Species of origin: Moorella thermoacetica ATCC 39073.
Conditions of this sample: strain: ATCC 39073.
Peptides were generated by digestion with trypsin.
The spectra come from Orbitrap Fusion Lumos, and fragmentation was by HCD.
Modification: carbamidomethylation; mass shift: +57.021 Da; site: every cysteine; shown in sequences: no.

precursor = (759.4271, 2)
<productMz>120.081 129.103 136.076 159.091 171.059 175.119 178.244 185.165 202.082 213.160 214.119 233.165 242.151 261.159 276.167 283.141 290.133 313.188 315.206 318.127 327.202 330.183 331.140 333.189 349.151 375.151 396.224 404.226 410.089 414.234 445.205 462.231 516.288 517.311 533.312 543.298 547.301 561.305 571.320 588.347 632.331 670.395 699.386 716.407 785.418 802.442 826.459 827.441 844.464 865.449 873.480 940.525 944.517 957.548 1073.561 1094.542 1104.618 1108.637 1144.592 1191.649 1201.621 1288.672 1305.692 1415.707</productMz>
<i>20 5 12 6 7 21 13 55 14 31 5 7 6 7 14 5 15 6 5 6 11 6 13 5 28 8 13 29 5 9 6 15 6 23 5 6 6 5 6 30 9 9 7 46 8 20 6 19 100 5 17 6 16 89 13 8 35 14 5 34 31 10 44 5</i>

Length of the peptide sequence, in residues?
Length: 13 residues.

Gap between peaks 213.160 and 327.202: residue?
Delta = 114.042; match: asparagine (N) (residue mass 114.043).

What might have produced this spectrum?
LVNSFIQQAIQTR, 99%

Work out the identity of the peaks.
  120.081 F immonium
  175.119 y1+
  185.165 a2+
  202.082 internal NS
  213.160 b2+
  214.119 internal VN
  233.165 internal FI-CO
  242.151 internal IQ
  261.159 internal FI
  276.167 y2+
  313.188 internal QAI
  327.202 b3+
  331.140 internal NSF-H2O
  349.151 internal NSF
  396.224 b4-H2O+
  404.226 y3+
  414.234 b4+
  517.311 y4+
  533.312 a5+
  543.298 b5-H2O+
  561.305 b5+
  571.320 y5-NH3+
  588.347 y5+
  716.407 y6+
  785.418 b7-NH3+
  802.442 b7+
  826.459 y7-H2O+
  827.441 y7-NH3+
  844.464 y7+
  940.525 y8-NH3+
  957.548 y8+
  1104.618 y9+
  1191.649 y10+
  1288.672 y11-NH3+
  1305.692 y11+
Another precursor seems to contribute: MWGAEAAGLGLETGR (2+), giving b2+ 318.127, y3+ 333.189, b3+ 375.151, y4+ 462.231, y9+ 873.480, y10+ 944.517, y11+ 1073.561, y12+ 1144.592, y13+ 1201.621